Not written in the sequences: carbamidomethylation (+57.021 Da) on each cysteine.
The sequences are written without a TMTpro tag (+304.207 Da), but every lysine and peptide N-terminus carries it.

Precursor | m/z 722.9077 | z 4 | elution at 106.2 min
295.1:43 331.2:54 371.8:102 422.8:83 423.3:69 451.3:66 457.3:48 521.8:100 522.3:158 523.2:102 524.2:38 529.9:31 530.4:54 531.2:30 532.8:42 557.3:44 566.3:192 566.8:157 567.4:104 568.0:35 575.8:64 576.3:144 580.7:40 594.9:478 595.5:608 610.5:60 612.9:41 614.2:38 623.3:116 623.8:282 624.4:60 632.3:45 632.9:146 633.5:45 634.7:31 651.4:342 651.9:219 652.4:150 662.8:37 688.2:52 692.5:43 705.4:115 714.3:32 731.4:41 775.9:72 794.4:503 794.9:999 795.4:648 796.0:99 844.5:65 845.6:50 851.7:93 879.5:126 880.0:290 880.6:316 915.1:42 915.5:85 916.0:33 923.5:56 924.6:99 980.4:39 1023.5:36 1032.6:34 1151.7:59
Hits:
1. IAELLSEAGLPDGVFNVVHGDK (confidence 99%)
Molecular formula: C118[13C]14H212N28[15N]4O39
Calculated mass: 2887.5941 Da
Precursor error: +2.6 ppm
Explained intensity: 19%
Bond coverage: 5 of 21
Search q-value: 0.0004
Protein: methylmalonate-semialdehyde dehydrogenase (CoA acylating) (KY5_2882c, A0A291Q7Y1)
Neutral mass: 2887.602 Da
Residues the ladder does not order: I1-E7, G9-L10, P11-H19, D21-K22
Ion assignments: 566.3 is y2+ | 623.3 is y3+ | 794.9 is y12++ | 880.0 is y14++ | 915.1 is y15++

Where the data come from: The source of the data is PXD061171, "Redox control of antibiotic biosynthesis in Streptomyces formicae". Taxonomy: Streptomyces formicae. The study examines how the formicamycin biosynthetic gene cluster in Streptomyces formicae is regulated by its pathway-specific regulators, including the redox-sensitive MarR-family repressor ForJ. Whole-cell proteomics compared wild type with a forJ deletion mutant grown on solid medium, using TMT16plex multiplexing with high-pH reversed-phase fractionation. Experimental condition: material: whole-cell biomass; medium: SFM agar; time: 5 days growth. Proteolysis was carried out with trypsin. The measurements used Orbitrap Eclipse as the mass spectrometer and CID for fragmentation. Low-resolution MS/MS; allow 0.5 m/z on fragment masses.